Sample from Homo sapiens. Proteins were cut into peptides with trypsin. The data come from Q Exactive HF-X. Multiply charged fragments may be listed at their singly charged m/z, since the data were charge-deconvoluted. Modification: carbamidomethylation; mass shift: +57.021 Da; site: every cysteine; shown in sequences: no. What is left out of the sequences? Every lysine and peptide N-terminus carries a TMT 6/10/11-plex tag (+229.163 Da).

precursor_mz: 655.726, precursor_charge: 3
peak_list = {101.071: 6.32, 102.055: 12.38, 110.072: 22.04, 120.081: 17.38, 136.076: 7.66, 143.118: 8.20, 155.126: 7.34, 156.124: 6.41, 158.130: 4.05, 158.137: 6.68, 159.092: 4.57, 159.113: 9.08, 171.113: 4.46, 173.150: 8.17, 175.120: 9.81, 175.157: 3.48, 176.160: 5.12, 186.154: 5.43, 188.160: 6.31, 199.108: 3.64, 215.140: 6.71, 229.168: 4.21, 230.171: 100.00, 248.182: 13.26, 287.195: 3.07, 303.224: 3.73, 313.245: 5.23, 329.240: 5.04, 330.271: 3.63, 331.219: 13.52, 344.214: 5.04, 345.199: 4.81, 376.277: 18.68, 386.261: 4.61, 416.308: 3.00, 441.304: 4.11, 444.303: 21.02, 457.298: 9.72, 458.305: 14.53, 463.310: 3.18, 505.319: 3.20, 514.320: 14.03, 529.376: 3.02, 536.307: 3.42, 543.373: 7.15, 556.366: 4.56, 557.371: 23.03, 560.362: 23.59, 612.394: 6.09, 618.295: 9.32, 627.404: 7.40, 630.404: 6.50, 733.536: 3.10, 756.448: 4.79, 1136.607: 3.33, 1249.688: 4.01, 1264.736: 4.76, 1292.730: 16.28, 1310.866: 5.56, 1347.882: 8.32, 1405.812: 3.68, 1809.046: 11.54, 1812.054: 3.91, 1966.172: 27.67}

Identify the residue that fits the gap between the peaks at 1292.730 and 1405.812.
It works out to 113.082, which fits leucine or isoleucine (L/I) (residue mass 113.084).

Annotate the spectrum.
y1 +K 376.277
y2 +S 463.310
y3 +P 560.362
y8 1347.882
b1 +D 345.199
b4 +SAD 618.295
b8 1292.730
b9 +I 1405.812
a8 1264.736
immonium F 120.081
tag ion 230.171

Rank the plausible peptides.
1. DSADGFLKIPSK (99%)

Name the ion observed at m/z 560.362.
The identity of the m/z 560.362 peak is y3: the last 3 residues (PSK), charge 1+.